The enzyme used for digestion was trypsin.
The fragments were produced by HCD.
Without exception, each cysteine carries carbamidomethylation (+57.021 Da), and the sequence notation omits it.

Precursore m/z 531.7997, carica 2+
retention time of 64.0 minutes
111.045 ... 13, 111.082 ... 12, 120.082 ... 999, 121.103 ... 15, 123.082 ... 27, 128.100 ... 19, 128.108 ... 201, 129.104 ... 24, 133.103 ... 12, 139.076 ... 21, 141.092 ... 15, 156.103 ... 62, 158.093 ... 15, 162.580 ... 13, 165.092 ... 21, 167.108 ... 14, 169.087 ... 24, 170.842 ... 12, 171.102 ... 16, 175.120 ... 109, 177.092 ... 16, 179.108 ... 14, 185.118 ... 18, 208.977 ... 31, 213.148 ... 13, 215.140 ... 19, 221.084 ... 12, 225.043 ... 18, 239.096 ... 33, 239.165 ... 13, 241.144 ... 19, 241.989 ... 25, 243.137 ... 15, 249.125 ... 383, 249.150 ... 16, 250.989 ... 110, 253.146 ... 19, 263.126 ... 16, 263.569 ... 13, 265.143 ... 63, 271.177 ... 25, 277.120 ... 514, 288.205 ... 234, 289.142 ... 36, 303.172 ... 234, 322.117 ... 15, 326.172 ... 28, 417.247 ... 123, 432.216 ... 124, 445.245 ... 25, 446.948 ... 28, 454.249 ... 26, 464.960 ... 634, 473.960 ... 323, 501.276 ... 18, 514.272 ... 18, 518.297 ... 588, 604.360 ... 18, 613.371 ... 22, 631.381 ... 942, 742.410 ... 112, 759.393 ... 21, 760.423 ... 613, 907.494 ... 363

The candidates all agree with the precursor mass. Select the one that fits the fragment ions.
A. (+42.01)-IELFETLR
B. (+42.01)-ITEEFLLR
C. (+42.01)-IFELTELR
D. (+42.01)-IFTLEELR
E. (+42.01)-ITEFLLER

C

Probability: 0.99
Ions assigned: 120.082 (immonium F); 631.381 (y5); 760.423 (y6); 518.297 (y4); 277.120 (int. FE); 249.125 (int. FE-CO); 907.494 (y7); 288.205 (y2); 303.172 (b2); 128.108 (a1); 432.216 (b3); 417.247 (y3); 742.410 (y6-H2O); 175.120 (y1); 156.103 (b1); 454.249 (y7++); 445.245 (y7-H2O++); 271.177 (y2-NH3); 613.371 (y5-H2O); 215.140 (int. LT); 243.137 (int. EL); 158.093 (y1-NH3)